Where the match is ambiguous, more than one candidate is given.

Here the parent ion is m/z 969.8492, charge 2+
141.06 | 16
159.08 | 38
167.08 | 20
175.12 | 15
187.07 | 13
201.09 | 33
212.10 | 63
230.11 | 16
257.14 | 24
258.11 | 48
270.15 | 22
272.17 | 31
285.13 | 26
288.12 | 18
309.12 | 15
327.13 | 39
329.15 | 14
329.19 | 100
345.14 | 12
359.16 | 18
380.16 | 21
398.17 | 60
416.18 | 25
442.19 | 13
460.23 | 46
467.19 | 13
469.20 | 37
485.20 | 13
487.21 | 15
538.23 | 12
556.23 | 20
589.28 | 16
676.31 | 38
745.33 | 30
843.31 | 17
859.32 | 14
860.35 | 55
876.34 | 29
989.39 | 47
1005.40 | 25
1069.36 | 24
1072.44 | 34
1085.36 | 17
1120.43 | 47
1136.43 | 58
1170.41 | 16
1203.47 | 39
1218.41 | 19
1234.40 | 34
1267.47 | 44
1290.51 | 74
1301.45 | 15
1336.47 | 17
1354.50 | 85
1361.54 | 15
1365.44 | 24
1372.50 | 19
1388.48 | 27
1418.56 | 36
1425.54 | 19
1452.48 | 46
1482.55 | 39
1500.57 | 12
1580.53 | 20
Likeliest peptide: ASAEGASMM(+15.99)EDS(+79.97)SEMGPR
How sure: 75%
Other possibilities: ASAEGASM(+15.99)MEDS(+79.97)SEMGPR [15%]; ASAEGASMM(+15.99)EDSS(+79.97)EMGPR [5%]
Peak labels for the leading candidate:
141.06 | 16 b2-H2O
159.08 | 38 b2
167.08 | 20 n/a
175.12 | 15 y1
187.07 | 13 int EG
201.09 | 33 int AE
212.10 | 63 b3-H2O
230.11 | 16 b3
257.14 | 24 n/a
258.11 | 48 int AEG
270.15 | 22 n/a
272.17 | 31 y2
285.13 | 26 n/a
288.12 | 18 int SAE
309.12 | 15 n/a
327.13 | 39 n/a
329.15 | 14 int AEGA
329.19 | 100 y3
345.14 | 12 int SAEG
359.16 | 18 b4
380.16 | 21 n/a
398.17 | 60 b5-H2O
416.18 | 25 b5
442.19 | 13 n/a
460.23 | 46 y4
467.19 | 13 n/a
469.20 | 37 b6-H2O
485.20 | 13 n/a
487.21 | 15 b6
538.23 | 12 n/a
556.23 | 20 b7-H2O
589.28 | 16 y5
676.31 | 38 y6
745.33 | 30 y7-H3PO4
843.31 | 17 y7
859.32 | 14 n/a
860.35 | 55 y8-H3PO4
876.34 | 29 n/a
989.39 | 47 y9-H3PO4
1005.40 | 25 n/a
1069.36 | 24 y9-H2O
1072.44 | 34 n/a
1085.36 | 17 n/a
1120.43 | 47 n/a
1136.43 | 58 y10-H3PO4
1170.41 | 16 y10-CH4SO
1203.47 | 39 n/a
1218.41 | 19 n/a
1234.40 | 34 y10
1267.47 | 44 y11-H3PO4
1290.51 | 74 n/a
1301.45 | 15 y11-CH4SO
1336.47 | 17 n/a
1354.50 | 85 y12-H3PO4
1361.54 | 15 n/a
1365.44 | 24 y11
1372.50 | 19 n/a
1388.48 | 27 y12-CH4SO
1418.56 | 36 n/a
1425.54 | 19 y13-H3PO4
1452.48 | 46 y12
1482.55 | 39 y14-H3PO4
1500.57 | 12 n/a
1580.53 | 20 y14

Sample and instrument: The sample was sourced from Xenopus tropicalis. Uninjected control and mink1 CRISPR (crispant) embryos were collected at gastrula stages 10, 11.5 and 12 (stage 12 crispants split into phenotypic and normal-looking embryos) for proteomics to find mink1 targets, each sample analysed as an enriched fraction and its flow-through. Embryos lysed in RIPA buffer with protease and phosphatase inhibitors, soluble fraction kept, Bradford quantification; peptides split into enriched and flow-through fractions; LC-MS/MS on Orbitrap. Sample details: material: whole embryo lysate, soluble fraction; genotype: wild type; treatment: uninjected control; time: stage 11.5. Note that the instrument was LTQ Orbitrap Elite.